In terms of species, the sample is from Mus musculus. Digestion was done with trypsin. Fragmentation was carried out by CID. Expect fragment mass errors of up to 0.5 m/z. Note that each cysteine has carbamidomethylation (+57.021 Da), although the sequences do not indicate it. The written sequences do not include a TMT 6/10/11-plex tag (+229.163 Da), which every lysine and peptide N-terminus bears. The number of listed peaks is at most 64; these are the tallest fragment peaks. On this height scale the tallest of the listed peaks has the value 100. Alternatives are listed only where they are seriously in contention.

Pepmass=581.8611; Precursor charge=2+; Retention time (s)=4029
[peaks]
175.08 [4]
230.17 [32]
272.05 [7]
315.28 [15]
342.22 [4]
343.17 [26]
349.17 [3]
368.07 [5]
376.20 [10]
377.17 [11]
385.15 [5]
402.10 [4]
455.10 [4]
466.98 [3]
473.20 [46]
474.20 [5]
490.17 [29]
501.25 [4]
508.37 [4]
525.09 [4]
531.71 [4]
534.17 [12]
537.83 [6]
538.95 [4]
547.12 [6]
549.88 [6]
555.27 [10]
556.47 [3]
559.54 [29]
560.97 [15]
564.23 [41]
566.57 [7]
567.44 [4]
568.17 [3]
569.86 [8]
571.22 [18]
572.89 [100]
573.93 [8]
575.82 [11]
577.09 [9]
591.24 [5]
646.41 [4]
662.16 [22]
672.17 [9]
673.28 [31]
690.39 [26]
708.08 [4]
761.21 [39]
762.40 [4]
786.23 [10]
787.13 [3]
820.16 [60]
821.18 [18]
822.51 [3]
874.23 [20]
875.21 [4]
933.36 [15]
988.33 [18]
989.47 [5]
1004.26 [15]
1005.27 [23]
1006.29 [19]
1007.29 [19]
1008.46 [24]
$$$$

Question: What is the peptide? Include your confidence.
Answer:
1. IFTAVLNR | almost certain

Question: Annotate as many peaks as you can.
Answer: prec-H2O++ at 572.89 | y7+ at 820.16 | b5+ at 761.21 | y6+ at 673.28 | b2+ at 490.17 | b1+ at 343.17 | b4+ at 662.16 | b6+ at 874.23 | y7+ iso1 at 821.18 | b7+ at 988.33 | y2-NH3+ at 272.05 | b7+ iso1 at 989.47 | b3+ at 591.24 | y1+ at 175.08 | y4+ at 501.25 | b6+ iso1 at 875.21 | b5+ iso1 at 762.40 | y3+ at 402.10